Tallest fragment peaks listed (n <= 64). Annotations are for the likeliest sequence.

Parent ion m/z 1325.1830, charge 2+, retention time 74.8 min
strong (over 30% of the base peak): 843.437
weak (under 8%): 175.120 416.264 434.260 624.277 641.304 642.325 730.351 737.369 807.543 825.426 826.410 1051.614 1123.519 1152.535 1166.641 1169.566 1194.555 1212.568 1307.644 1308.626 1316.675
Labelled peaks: 175.120 (y1); 807.543 (y4); 1051.614 (y6); 1166.641 (y7); 434.260 (b1); 737.369 (b4); 1123.519 (b8-NH3); 1316.675 (p-NH3++)
Possible peptides: {"(+304.21)-ESSESTNTTIEDEDTK(+304.21)VR": "90%"}
Molecular formula: C96[13C]14H183N25[15N]4O45
Intensity explained: 11%
Organism: Mus musculus
Precursor neutral mass: 2648.351 Da

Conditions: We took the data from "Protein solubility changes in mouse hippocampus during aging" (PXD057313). The sample derives from Mus musculus. Sample conditions: run type: fraction series; material: hippocampus; fraction: 12. Protease for the digest: trypsin. How were the spectra acquired? On Orbitrap Exploris 480, using HCD.